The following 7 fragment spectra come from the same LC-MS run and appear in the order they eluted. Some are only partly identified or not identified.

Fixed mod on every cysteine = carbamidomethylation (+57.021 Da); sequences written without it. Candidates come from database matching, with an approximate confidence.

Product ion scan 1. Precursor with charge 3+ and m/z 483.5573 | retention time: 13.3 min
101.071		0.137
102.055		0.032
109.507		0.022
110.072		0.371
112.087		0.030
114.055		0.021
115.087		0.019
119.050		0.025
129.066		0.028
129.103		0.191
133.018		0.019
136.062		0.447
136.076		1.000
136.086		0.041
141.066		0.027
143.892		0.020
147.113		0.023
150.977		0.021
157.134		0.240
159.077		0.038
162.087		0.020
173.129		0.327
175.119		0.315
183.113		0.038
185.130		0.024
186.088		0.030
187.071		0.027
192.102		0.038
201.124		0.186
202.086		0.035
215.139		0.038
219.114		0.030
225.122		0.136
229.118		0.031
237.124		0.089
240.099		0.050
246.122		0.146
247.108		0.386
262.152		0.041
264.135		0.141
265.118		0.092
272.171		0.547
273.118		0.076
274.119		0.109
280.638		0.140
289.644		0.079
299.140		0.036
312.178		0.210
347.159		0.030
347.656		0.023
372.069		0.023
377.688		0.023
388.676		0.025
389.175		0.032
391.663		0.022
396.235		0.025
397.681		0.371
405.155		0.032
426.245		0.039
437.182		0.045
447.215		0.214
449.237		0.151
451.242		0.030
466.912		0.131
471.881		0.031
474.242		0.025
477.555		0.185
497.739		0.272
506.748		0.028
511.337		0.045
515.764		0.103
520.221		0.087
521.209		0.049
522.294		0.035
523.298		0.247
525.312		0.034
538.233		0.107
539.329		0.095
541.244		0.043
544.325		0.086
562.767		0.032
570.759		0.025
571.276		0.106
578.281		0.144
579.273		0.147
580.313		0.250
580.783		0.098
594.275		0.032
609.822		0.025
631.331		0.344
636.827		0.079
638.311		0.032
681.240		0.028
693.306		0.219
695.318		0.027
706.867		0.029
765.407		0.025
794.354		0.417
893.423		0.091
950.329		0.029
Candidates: {"QYYTVTDEHHR": "very high, 99%"}
Share of listed intensity explained: 57%
Cleavages seen: 9 of 10
Source protein: Cell growth-regulating nucleolar protein (LYAR, Q9NX58)
Protein's organism: Homo sapiens
Identified fragments: 175.119 is y_1, 312.178 is y_2, 449.237 is y_3, 225.122 is y_3++, 578.281 is y_4, 289.644 is y_4++, 693.306 is y_5, 347.159 is y_5++, 794.354 is y_6, 397.681 is y_6++, 893.423 is y_7, 447.215 is y_7++, 497.739 is y_8++, 579.273 is y_9++, 280.638 is y_4-H2O++, 388.676 is y_6-H2O++, 570.759 is y_9-NH3++, 274.119 is b_2-H2O, 437.182 is b_3-H2O, 538.233 is b_4-H2O, 101.071 is a_1, 264.135 is a_2, 477.555 is parent-H2O+++, 173.129 is internal-TV-CO, 183.113 is internal-TV-H2O, 201.124 is internal-TV, 237.124 is internal-YT-CO, 247.108 is internal-YT-H2O, 265.118 is internal-YT, 102.055 is imm. E, 110.072 is imm. H, 112.087 is imm. R-NH3, 136.076 is imm. Y

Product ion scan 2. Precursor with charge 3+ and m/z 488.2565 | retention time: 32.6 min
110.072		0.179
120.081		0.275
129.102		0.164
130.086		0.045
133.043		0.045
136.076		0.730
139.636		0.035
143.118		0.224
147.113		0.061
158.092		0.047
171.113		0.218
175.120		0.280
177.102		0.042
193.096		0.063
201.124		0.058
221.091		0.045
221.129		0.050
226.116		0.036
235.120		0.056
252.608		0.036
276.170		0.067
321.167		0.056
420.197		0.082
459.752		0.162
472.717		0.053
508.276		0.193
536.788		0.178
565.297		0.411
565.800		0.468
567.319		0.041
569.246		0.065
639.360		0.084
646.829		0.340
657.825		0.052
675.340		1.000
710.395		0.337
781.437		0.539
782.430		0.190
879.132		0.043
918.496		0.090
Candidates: {"LGYGGPHAAFFAVR": "very high, 99%"}
Share of listed intensity explained: 83%
Cleavages seen: 10 of 13
Source protein: Glycine dehydrogenase (decarboxylating), mitochondrial (GLDC, P23378)
Protein's organism: Homo sapiens
Identified fragments: 175.120 is y_1, 639.360 is y_5, 710.395 is y_6, 781.437 is y_7, 918.496 is y_8, 459.752 is y_8++, 508.276 is y_9++, 536.788 is y_10++, 565.297 is y_11++, 646.829 is y_12++, 675.340 is y_13++, 171.113 is b_2, 158.092 is y_1-NH3, 143.118 is a_2, 193.096 is internal-GY-CO, 221.091 is internal-GY, 235.120 is internal-PH, 110.072 is imm. H, 120.081 is imm. F, 136.076 is imm. Y, 565.800 is y_11++ M+1

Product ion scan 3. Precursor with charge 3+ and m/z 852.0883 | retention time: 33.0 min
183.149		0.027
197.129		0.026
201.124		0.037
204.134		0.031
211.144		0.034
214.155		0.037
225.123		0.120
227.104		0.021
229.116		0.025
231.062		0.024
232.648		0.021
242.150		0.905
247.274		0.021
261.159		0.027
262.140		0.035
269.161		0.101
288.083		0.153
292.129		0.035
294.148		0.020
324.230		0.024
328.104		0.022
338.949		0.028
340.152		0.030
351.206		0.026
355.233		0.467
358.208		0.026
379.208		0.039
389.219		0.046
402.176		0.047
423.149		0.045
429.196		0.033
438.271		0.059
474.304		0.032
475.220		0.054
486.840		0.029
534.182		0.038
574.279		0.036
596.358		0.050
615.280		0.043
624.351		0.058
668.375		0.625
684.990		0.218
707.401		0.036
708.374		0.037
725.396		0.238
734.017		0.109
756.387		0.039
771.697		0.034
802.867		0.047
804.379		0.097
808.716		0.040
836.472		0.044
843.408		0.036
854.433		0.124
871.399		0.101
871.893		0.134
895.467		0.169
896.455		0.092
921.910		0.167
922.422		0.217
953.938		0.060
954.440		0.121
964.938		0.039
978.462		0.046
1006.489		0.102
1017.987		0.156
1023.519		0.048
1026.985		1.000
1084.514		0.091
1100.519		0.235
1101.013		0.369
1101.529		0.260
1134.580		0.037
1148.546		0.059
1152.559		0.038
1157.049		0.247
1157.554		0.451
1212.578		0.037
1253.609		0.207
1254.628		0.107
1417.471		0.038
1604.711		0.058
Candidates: {"LQLFPLTHCCGPGLRPTSQEDK": "high, 90%"}
Share of listed intensity explained: 52%
Cleavages seen: 9 of 21
Source protein: Bcl-2-modifying factor (BMF, Q96LC9)
Protein's organism: Homo sapiens
Identified fragments: 262.140 is y_2, 804.379 is y_7, 1604.711 is y_14, 802.867 is y_14++, 871.399 is y_15++, 921.910 is y_16++, 978.462 is y_17++, 1026.985 is y_18++, 1100.519 is y_19++, 734.017 is y_19+++, 1157.049 is y_20++, 242.150 is b_2, 355.233 is b_3, 1017.987 is y_18-H2O++, 1148.546 is y_20-NH3++, 1212.578 is y_21-NH3++, 225.123 is b_2-NH3, 214.155 is a_2, 183.149 is internal-PL-CO, 211.144 is internal-PL, 261.159 is internal-LF, 389.219 is internal-QLF, 1101.013 is y_19++ M+1, 1157.554 is y_20++ M+1

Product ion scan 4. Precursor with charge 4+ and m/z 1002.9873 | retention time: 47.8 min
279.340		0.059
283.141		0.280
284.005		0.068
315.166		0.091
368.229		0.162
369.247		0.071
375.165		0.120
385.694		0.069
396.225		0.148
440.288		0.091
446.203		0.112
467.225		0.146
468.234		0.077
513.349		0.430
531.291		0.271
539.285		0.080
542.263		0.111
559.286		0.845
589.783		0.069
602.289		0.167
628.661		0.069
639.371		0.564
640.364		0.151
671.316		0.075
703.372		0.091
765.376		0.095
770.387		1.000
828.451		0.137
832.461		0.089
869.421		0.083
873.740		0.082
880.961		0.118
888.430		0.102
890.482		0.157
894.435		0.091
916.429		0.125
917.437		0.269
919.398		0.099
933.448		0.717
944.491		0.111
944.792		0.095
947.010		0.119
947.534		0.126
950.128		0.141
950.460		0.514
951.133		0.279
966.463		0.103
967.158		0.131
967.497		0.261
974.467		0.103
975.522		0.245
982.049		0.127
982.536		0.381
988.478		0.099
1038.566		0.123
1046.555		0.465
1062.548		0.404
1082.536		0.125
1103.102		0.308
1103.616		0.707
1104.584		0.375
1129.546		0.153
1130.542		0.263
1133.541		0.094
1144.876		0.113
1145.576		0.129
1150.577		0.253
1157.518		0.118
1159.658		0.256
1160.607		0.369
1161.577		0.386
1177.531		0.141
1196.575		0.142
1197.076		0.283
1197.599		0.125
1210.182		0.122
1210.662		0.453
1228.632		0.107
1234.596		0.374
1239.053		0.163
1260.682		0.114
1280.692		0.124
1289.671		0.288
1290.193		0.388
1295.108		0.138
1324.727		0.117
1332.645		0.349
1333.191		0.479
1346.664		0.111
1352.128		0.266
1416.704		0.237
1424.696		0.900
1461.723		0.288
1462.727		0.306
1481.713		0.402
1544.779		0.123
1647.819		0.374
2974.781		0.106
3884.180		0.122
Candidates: {"PQGLYPNYLNPSSGQWGQHHVSVGGLGDSFYEYLLK via the M+1 peak": "low, 50%", "PQGLYPNYLN[+0.9840]PSSGQWGQHHVSVGGLGDSFYEYLLK": "low, 40%"}
Source protein: Mannosyl-oligosaccharide 1,2-alpha-mannosidase IA (MAN1A1, P33908)
Protein's organism: Homo sapiens
Identified fragments under the best match: 828.451 is y_6, 975.522 is y_7, 1062.548 is y_8, 1234.596 is y_10, 1461.723 is y_13, 1647.819 is y_15, 628.661 is y_17+++, 1196.575 is y_21++, 1332.645 is y_24++, 1424.696 is y_26++, 950.128 is y_26+++, 1481.713 is y_27++, 1150.577 is y_31+++, 283.141 is b_3, 396.225 is b_4, 559.286 is b_5, 770.387 is b_7, 933.448 is b_8, 542.263 is b_5-NH3, 916.429 is b_8-NH3, 368.229 is a_4, 531.291 is a_5, 375.165 is internal-YPN, 917.437 is b_8-NH3 M+1, 950.460 is y_26+++ M+1, 1197.076 is y_21++ M+1, 1462.727 is y_13 M+1

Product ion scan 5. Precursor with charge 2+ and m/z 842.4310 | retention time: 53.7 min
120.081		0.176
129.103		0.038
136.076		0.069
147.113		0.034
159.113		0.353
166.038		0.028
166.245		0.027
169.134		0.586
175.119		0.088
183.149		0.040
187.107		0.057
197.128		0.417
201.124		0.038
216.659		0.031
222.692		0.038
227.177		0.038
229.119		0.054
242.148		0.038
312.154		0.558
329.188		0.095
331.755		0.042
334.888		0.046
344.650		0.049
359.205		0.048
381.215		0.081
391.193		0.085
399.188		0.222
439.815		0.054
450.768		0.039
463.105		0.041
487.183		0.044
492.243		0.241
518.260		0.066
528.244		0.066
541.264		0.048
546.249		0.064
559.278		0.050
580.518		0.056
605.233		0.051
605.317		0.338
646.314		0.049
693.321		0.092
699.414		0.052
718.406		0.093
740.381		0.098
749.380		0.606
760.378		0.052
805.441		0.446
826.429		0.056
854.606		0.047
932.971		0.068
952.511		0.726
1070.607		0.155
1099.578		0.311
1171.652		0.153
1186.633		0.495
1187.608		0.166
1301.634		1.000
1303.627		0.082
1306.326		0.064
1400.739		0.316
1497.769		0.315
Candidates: {"SVPVDSFFSLLTSER": "very high, 99%"}
Share of listed intensity explained: 69%
Cleavages seen: 10 of 14
Source protein: Acyl-CoA dehydrogenase family member 10 (ACAD10, Q6JQN1)
Protein's organism: Homo sapiens
Identified fragments: 175.119 is y_1, 391.193 is y_3, 492.243 is y_4, 605.317 is y_5, 718.406 is y_6, 805.441 is y_7, 952.511 is y_8, 1099.578 is y_9, 1301.634 is y_11, 1497.769 is y_13, 749.380 is y_13++, 187.107 is b_2, 740.381 is y_13-H2O++, 159.113 is a_2, 169.134 is internal-VP-CO, 197.128 is internal-VP, 201.124 is internal-SL, 227.177 is internal-LL, 312.154 is internal-PVD, 399.188 is internal-PVDS, 693.321 is internal-PVDSFF, 120.081 is imm. F

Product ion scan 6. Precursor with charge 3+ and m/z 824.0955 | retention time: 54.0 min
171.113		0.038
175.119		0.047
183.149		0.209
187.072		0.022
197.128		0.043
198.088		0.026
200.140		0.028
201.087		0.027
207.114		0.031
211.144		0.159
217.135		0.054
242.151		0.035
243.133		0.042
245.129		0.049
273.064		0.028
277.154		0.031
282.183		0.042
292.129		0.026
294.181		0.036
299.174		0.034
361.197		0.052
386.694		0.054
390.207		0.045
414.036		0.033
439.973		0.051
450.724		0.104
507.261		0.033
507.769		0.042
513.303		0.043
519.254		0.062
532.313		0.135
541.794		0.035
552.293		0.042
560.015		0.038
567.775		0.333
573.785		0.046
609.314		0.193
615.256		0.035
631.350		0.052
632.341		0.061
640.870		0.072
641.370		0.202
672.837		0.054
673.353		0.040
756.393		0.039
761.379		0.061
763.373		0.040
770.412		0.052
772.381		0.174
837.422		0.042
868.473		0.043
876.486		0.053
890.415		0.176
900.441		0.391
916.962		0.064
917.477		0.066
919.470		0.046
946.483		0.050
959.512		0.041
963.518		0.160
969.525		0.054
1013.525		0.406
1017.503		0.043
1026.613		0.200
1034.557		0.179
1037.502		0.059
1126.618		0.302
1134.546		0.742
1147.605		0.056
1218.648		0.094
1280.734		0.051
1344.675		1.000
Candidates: {"HLGLMGYQLLPLPFEELESQR": "very high, 99%"}
Share of listed intensity explained: 66%
Cleavages seen: 14 of 20
Source protein: Fas-activated serine/threonine kinase (FASTK, Q14296)
Protein's organism: Homo sapiens
Identified fragments: 175.119 is y_1, 390.207 is y_3, 519.254 is y_4, 632.341 is y_5, 761.379 is y_6, 890.415 is y_7, 1037.502 is y_8, 1134.546 is y_9, 567.775 is y_9++, 1344.675 is y_11, 672.837 is y_11++, 552.293 is b_5, 609.314 is b_6, 772.381 is b_7, 386.694 is b_7++, 900.441 is b_8, 450.724 is b_8++, 1013.525 is b_9, 507.261 is b_9++, 1126.618 is b_10, 171.113 is internal-LG, 183.149 is internal-LP-CO, 211.144 is internal-LP, 217.135 is internal-PF-CO, 242.151 is internal-QL, 243.133 is internal-EL, 245.129 is internal-PF, 292.129 is internal-YQ

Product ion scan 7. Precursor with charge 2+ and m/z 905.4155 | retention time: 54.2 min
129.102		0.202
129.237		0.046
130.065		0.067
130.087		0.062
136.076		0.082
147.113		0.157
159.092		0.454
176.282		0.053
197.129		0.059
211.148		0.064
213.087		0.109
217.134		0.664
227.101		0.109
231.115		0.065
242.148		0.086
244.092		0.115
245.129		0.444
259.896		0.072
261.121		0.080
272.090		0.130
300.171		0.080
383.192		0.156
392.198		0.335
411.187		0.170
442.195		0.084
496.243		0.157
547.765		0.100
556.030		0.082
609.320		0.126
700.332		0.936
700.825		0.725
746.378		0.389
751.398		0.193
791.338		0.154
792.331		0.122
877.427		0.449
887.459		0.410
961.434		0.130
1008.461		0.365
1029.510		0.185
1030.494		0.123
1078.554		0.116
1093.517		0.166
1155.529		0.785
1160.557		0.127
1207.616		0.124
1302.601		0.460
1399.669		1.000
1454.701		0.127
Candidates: {"[-17.0265]-QDALPFFMMHLGYEK": "high, 90%"}
Share of listed intensity explained: 62%
Cleavages seen: 9 of 14
Source protein: Cytoskeleton-associated protein 5 (CKAP5, Q14008)
Protein's organism: Homo sapiens
Identified fragments: 147.113 is y_1, 496.243 is y_4, 609.320 is y_5, 746.378 is y_6, 877.427 is y_7, 1008.461 is y_8, 1155.529 is y_9, 1302.601 is y_10, 1399.669 is y_11, 700.332 is y_11++, 411.187 is b_4, 129.102 is y_1-H2O, 130.087 is y_1-NH3, 383.192 is a_4, 217.134 is internal-PF-CO, 245.129 is internal-PF, 392.198 is internal-PFF, 791.338 is internal-PFFMMH, 136.076 is imm. Y

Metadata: Sample: Homo sapiens. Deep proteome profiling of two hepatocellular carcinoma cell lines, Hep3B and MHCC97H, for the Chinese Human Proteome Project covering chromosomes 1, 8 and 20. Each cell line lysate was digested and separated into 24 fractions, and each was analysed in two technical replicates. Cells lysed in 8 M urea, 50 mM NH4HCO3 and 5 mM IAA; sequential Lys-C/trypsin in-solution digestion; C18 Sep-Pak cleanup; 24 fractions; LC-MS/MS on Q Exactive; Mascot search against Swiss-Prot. Conditions of this sample: run type: fraction series; strain: Hep3B; material: cells; health: hepatocellular carcinoma; method: Q Exactive, data-dependent LC-MS/MS; fraction: fraction 17. Fragmentation: HCD.